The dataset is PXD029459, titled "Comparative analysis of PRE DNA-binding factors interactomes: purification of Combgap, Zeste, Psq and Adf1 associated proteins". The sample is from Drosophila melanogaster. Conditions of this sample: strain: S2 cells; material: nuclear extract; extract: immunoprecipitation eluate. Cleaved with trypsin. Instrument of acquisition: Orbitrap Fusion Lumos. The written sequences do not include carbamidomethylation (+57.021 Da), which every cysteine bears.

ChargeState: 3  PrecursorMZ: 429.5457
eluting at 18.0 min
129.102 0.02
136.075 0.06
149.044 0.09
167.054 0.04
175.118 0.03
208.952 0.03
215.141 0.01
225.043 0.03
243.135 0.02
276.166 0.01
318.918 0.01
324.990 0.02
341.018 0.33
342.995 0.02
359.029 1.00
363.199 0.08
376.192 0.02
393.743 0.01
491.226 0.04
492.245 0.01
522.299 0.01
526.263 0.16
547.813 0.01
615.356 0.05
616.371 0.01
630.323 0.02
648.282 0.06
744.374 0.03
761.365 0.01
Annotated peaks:
m/z 526.263: y4
m/z 363.199: y3
m/z 648.282: b6
m/z 136.075: immonium Y
m/z 175.118: y1
m/z 761.365: b7
m/z 276.166: y2
Sequence: SKESTDIYSTR
Estimated confidence: high
Precursor error: +0.2 ppm
Bond coverage: 5 of 10
Protein's organism: Drosophila melanogaster
Measured neutral mass: 1285.615 Da
Order not fixed by the main ion series: S1-D6